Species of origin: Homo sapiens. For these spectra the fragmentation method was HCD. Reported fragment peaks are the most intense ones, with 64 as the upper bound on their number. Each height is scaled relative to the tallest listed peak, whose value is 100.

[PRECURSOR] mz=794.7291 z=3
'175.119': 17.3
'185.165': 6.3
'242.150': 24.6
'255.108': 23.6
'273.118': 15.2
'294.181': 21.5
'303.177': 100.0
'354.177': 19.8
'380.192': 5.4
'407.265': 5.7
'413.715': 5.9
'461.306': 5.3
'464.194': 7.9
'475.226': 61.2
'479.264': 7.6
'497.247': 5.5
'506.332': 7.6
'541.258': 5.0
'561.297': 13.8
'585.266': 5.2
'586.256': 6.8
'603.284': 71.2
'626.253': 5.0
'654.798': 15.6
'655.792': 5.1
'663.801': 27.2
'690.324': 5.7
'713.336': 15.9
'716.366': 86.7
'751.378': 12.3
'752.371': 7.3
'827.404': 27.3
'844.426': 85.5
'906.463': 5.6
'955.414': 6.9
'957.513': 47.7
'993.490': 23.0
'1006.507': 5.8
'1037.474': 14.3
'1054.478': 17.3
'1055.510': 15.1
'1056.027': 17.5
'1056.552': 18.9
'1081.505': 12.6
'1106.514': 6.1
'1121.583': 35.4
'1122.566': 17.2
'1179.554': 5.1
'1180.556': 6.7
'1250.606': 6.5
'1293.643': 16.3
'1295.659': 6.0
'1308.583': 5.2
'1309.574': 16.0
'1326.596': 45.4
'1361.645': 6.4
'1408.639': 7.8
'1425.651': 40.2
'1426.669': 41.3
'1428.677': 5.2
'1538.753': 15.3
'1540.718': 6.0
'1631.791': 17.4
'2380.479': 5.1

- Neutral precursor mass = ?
  With 1.00728 as the proton mass, (m/z − 1.00728) × 3 = 2381.165 Da.

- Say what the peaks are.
  175.12 (y1), 303.18 (y2), 475.23 (y4), 603.28 (y5), 716.37 (y6), 844.43 (y7), 957.51 (y8), 479.26 (y8 2+), 1631.79 (y14), 273.12 (b3), 751.38 (b7), 1326.60 (b12), 663.80 (b12 2+), 1425.65 (b13), 713.34 (b13 2+), 1538.75 (b14), 585.27 (y5-H2O), 586.26 (y5-NH3), 827.40 (y7-NH3), 413.72 (y7-H2O 2+), 255.11 (b3-H2O), 354.18 (b4-H2O), 1179.55 (b11-H2O), 1308.58 (b12-H2O), 1309.57 (b12-NH3), 654.80 (b12-H2O 2+), 1408.64 (b13-NH3), 242.15 (IQ internal), 380.19 (IEH internal), 1180.56 (b11-H2O isotope)

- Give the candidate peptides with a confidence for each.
  NGTVIEHPEYGEVIQLQGDQR (99%)